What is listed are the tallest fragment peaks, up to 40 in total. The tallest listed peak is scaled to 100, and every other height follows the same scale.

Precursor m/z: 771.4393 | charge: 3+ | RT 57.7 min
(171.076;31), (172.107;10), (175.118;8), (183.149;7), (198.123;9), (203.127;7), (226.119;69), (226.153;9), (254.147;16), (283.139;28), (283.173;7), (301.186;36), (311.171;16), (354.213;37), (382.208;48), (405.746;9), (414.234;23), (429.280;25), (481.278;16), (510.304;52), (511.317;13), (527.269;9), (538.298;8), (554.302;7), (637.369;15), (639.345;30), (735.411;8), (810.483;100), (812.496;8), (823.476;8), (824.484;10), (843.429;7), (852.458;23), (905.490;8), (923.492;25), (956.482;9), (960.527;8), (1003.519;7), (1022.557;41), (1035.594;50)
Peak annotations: y3 (301.186) | y4 (429.280) | y9 (810.483) | y9++ (405.746) | y11 (1035.594) | b3 (254.147) | b4 (311.171) | b8 (637.369) | a3 (226.153) | int. PGA (226.119) | int. QPG (283.139) | int. PGAGV (382.208) | int. PGVGGL (481.278) | int. PGAGVK (510.304)
Candidate: GVPGVGGLGVSAGAVVPQPGAGVKPGK
Confidence: 90%
PTMs: none | Formula: C103H174N30O30 | Calculated mass: 2311.3012 Da | Precursor mass error: -2.2 ppm | Cleavages seen: 7 of 26 | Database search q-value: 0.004 | Source protein: Elastin (ELN, P15502) | Residues: 114-140 | Organism: Homo sapiens | Observed mass: 2311.296 Da | Cleavage: one end was not made by the enzyme | Residues the ladder does not order: G1-P3, V5-L8, G9-V16, P17-Q18, P19-V23, P25-K27

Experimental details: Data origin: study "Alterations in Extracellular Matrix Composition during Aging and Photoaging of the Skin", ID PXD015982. Sample origin: Homo sapiens. Experimental condition: material: skin, inner arm (sun-protected); extract: insoluble ECM fraction (CNBr digest). Digestion enzyme: trypsin. The data come from LTQ Orbitrap Velos.